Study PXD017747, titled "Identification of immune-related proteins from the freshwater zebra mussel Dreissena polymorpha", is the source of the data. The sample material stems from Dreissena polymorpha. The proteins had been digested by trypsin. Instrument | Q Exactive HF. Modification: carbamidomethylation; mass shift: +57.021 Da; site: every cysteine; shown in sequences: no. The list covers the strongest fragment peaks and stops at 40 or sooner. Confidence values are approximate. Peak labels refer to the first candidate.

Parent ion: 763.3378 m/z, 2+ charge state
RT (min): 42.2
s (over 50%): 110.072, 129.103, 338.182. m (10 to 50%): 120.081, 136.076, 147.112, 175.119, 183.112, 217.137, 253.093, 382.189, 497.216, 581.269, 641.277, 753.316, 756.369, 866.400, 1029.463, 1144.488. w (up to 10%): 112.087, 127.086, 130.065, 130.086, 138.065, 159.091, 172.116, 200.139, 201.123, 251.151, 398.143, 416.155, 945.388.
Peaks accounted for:
y1 +R	175.119
y2 +Y	338.182
y4 +QD	581.269
y6 +GD	753.316
y7 +I	866.400
y8 +Y	1029.463
y9 +D	1144.488
y10(2+) +H	641.277
b3 +MLH	382.189
b4 +D	497.216
a2	217.137
LH internal	251.151
HD internal	253.093
HDY internal	416.155
imm. H	110.072
imm. R-NH3	112.087
imm. Y	136.076
Suggested sequence: MLHDYIGDQDYR
Estimated confidence: near certain, 99%
Alternatives: none in contention
Modifications: none
Formula: C66H96N18O22S
Calculated mass: 1524.6667 Da
Intensity explained: 75%
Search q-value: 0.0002
Protein: Aminopeptidase (DPMN_188354, A0A9D4DQQ9)
Species: Dreissena polymorpha
Stretches of unproven order: M1-L2, G7-D8, Q9-D10